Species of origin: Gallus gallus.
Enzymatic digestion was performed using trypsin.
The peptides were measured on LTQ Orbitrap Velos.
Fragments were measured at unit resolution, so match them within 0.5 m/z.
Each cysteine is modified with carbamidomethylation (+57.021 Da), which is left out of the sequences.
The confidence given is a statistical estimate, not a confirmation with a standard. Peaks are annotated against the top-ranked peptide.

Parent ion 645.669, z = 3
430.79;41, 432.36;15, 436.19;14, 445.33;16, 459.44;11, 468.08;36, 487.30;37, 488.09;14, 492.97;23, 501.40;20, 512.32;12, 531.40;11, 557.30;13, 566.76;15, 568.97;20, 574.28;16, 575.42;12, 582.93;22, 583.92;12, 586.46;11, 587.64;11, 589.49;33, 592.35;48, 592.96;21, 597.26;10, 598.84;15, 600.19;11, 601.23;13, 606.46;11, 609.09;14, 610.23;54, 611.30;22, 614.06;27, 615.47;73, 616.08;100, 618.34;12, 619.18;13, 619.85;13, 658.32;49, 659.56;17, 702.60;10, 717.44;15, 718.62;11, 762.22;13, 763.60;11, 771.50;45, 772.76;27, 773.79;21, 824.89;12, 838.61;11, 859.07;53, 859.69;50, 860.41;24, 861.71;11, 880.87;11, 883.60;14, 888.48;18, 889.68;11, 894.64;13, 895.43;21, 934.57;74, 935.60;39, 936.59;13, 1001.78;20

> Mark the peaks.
{"468.08": "y7++", "487.30": "b5-H2O", "501.40": "b9++", "557.30": "y4", "582.93": "b10++", "658.32": "y5", "771.50": "y6", "838.61": "b14++", "859.07": "y14++", "888.48": "b8", "894.64": "y15++", "934.57": "y7", "935.60": "y7 isotope"}

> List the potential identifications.
FAGDNRNLIYITCHLK
Certainty: high, 99%

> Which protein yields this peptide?
Zona pellucida sperm-binding protein 3 (ZP3, P79762), residues 283 to 298.

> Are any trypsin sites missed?
Number missed: 1, directly after R6.